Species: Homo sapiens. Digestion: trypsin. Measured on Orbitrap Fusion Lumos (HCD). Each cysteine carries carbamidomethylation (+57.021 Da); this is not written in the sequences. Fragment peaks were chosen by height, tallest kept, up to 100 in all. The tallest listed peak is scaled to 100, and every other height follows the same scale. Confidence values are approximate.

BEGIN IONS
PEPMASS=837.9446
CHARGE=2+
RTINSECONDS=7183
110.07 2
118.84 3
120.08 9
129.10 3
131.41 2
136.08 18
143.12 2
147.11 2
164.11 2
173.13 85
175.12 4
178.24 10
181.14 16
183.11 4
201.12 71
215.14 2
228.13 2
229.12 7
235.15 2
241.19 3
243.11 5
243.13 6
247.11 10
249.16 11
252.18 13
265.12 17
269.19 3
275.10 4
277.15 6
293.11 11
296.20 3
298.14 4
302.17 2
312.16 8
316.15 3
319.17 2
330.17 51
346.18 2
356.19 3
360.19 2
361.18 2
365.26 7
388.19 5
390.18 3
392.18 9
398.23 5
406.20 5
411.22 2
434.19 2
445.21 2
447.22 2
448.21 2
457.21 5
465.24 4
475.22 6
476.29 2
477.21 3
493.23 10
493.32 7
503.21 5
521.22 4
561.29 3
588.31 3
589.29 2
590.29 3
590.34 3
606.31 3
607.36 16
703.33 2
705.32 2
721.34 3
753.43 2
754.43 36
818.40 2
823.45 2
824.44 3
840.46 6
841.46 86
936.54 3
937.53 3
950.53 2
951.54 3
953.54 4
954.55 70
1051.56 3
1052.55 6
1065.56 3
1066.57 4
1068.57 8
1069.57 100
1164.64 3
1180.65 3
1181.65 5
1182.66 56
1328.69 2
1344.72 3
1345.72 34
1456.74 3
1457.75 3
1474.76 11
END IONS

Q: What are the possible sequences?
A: SLEYLDLSFNQIAR[+6.0201]
Chance of being right: 99%

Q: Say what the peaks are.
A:
y1 181.14
y2 252.18
y3 365.26
y4 493.32
y5 607.36
y6 754.43
y7 841.46
y8 954.55
y9 1069.57
y10 1182.66
y11 1345.72
y12 1474.76
b2 201.12
b3 330.17
b4 493.23
b5 606.31
b6 721.34
y1-NH3 164.11
y2-NH3 235.15
y4-NH3 476.29
y5-NH3 590.34
y7-H2O 823.45
y7-NH3 824.44
y8-H2O 936.54
y8-NH3 937.53
y9-H2O 1051.56
y9-NH3 1052.55
y10-H2O 1164.64
y11-NH3 1328.69
y12-H2O 1456.74
b2-H2O 183.11
b3-H2O 312.16
b4-H2O 475.22
b5-H2O 588.31
b6-H2O 703.33
a2 173.13
a3 302.17
a4 465.24
internal-LE-CO 215.14
internal-LD 229.12
internal-NQ 243.11
internal-LE 243.13
internal-YL-CO 249.16
internal-EY-CO 265.12
internal-EY-H2O 275.10
internal-YL 277.15
internal-EY 293.11
internal-DLS-H2O 298.14
internal-DLS 316.15
internal-NQI 356.19
internal-LEY-H2O 388.19
internal-FNQ 390.18
internal-YLD 392.18
internal-LEY 406.20
internal-SFNQ 477.21
internal-EYLD 521.22
imm. F 120.08
imm. Y 136.08
y12-H2O 13C 1457.75